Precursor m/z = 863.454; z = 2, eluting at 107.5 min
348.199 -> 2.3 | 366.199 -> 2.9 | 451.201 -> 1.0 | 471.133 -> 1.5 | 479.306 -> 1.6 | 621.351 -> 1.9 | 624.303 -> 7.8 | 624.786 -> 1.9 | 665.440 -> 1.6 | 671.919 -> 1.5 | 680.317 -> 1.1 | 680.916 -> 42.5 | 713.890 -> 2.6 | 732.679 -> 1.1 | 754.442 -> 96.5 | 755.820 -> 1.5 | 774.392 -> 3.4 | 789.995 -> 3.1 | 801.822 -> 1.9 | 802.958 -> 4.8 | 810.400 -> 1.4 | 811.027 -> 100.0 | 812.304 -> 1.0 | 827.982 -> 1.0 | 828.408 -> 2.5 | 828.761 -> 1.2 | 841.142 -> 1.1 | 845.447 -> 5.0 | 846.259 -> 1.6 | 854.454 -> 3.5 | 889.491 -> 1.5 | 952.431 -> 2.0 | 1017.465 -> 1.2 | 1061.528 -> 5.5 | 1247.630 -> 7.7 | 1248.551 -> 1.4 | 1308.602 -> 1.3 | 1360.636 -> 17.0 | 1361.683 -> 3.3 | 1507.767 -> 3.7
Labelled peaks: 366.199 -> y3, 854.454 -> precursor-H2O²⁺, 889.491 -> b5, 952.431 -> y8, 1061.528 -> b7, 1247.630 -> b8, 1308.602 -> y11, 1507.767 -> b10
Proposed sequence: (tmtpro)-INEIDGDWLFLS (0.90)
Elemental formula: C74[13C]7H121N15[15N]2O24
Calculated mass: 1724.8946 Da
Share of listed intensity explained: 8%
Cleavages seen: 7 of 11
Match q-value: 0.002
Protein match: Iron(III) dicitrate transport system, periplasmic iron-binding protein FecB (KY5_3421, A0A291Q9R6)
Taxon: Streptomyces formicae
Neutral mass: 1724.893 Da

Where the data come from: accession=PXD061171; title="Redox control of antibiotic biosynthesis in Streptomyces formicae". This sample is of Streptomyces formicae origin. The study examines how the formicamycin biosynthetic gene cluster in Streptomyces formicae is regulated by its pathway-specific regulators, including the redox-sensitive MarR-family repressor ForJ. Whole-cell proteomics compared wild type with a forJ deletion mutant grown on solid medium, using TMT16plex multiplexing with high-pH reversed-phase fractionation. Experimental condition: material: whole-cell biomass; medium: SFM agar; time: 5 days growth. For digestion, trypsin was used. Acquisition: CID on Orbitrap Eclipse.